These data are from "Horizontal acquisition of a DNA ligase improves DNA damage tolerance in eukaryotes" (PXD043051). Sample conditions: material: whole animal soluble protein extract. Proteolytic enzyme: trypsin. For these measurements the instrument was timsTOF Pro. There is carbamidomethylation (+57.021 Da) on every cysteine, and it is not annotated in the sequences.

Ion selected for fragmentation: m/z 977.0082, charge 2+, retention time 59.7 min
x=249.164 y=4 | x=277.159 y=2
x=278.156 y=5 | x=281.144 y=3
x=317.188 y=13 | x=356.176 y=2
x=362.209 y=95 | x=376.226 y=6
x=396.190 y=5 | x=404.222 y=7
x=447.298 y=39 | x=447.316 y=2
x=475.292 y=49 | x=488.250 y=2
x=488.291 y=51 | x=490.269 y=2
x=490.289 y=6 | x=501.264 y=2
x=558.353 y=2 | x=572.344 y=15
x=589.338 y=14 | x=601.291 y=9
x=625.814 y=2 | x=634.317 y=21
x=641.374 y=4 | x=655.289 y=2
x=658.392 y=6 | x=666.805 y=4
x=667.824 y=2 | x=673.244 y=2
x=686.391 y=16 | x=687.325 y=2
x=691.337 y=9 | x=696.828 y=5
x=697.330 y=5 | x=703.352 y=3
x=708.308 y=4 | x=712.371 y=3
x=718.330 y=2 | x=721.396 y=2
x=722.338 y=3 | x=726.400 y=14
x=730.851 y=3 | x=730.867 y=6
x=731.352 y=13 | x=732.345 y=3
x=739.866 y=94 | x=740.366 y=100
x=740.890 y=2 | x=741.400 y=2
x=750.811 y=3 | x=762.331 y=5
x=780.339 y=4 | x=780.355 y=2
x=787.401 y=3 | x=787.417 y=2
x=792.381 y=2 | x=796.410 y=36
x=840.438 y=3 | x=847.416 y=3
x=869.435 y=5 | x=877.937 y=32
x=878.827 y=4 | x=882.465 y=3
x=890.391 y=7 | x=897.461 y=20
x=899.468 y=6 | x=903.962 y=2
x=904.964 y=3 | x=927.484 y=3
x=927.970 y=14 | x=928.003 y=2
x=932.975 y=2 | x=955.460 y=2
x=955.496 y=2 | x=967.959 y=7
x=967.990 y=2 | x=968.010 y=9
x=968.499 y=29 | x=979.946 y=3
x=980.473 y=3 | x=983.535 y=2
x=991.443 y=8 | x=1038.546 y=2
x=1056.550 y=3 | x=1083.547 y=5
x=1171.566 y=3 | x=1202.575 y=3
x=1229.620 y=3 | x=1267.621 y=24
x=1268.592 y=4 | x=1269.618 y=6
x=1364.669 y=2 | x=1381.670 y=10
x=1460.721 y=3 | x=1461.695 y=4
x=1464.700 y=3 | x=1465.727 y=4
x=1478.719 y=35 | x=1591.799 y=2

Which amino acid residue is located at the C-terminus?
K = lysine.

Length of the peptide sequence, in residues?
Its length is 17 residues.

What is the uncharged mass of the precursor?
1952.002 Da; that is (m/z − 1.00728) times 2.

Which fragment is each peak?
  278.156 y2
  362.209 b3
  376.226 internal VYL
  396.190 internal PNPS
  447.298 a4
  475.292 b4
  488.250 internal YLPN
  488.291 y4
  572.344 b5
  589.338 y5
  625.814 y11-NH3^2+
  634.317 y11^2+
  658.392 a6
  686.391 b6
  691.337 y12^2+
  726.400 y6
  730.851 y13-H2O^2+
  731.352 y13-NH3^2+
  739.866 y13^2+
  740.366 y13^2+ iso1
  787.401 y14-H2O^2+
  796.410 y14^2+
  840.438 y7
  869.435 y15-NH3^2+
  877.937 y15^2+
  897.461 y8
  903.962 b16^2+
  927.484 y16^2+
  968.010 prec-H2O^2+
  968.499 prec-NH3^2+
  1038.546 b9-H2O
  1056.550 b9
  1083.547 y9
  1267.621 y11
  1364.669 b12
  1381.670 y12
  1460.721 y13-H2O
  1461.695 y13-NH3
  1465.727 b13
  1478.719 y13
  1591.799 y14

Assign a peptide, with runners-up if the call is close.
VVYLPNPSWGNHTPIMK
Posterior probability: 99%